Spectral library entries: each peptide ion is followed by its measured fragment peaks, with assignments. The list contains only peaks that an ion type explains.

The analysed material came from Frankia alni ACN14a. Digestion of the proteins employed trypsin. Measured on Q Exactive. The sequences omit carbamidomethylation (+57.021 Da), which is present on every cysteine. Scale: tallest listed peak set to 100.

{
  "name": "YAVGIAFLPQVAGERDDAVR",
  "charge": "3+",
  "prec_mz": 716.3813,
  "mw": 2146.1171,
  "mz": [171.113, 175.119, 207.113, 219.112, 226.118, 228.134, 235.108, 242.150, 270.182, 334.178, 345.224, 389.216, 391.196, 460.250, 648.319, 656.834, 713.376, 731.378, 786.911, 822.429, 878.973, 900.425, 907.482, 957.018, 971.452, 992.531, 1295.634, 1312.666],
  "i": [10, 29, 35, 5, 5, 5, 51, 6, 5, 8, 24, 5, 9, 11, 9, 49, 21, 8, 56, 100, 18, 9, 76, 25, 5, 6, 12, 5],
  "annotation": ["int(AV)", "y1+", "a2+", "int(AF)", "int(PQ)", "int(QV)", "b2+", "int(GIA)", "int(VGI)", "b3+", "y3+", "int(GIAF)", "b4+", "y4+", "y12-NH3++", "y12++", "y13++", "y6+", "y14++", "y15++", "y16++", "y8-NH3+", "y17++", "y18++", "y9-NH3+", "y19++", "y12-NH3+", "y12+"]
}
Confidence: 0.99

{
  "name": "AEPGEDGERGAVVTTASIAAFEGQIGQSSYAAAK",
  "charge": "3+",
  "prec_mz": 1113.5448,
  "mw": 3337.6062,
  "mz": [289.187, 360.224, 399.149, 523.289, 610.322, 697.351, 726.344, 761.868, 770.868, 805.376, 814.376, 825.412, 861.922, 882.432, 906.445, 995.516, 1106.554, 1123.574, 1168.531, 1180.595, 1239.590, 1267.595, 1269.155, 1309.637, 1368.635, 1456.708, 1469.687, 1510.725, 1527.749, 1540.733, 1598.786, 1609.742, 1627.744, 1712.847, 1740.841, 1798.890, 1882.939],
  "i": [19, 18, 8, 10, 15, 25, 9, 16, 8, 28, 14, 14, 9, 100, 15, 40, 9, 12, 25, 69, 8, 28, 9, 39, 7, 39, 9, 8, 30, 17, 29, 9, 10, 7, 16, 8, 11],
  "annotation": ["y3+", "y4+", "int(PGED)", "y5+", "y6+", "y7+", "b15-H2O++", "b16-H2O++", "b16++", "b17-H2O++", "b17++", "y8+", "b18-H2O++", "y9+", "b19++", "y10+", "y11-NH3+", "y11+", "b12+", "y12+", "a13+", "b13+", "y26-NH3++", "y13+", "b14+", "y14+", "b15+", "y15-NH3+", "y15+", "b16+", "y16+", "b17-H2O+", "b17+", "a18+", "b18+", "y18+", "b20+"]
}
Confidence: 0.99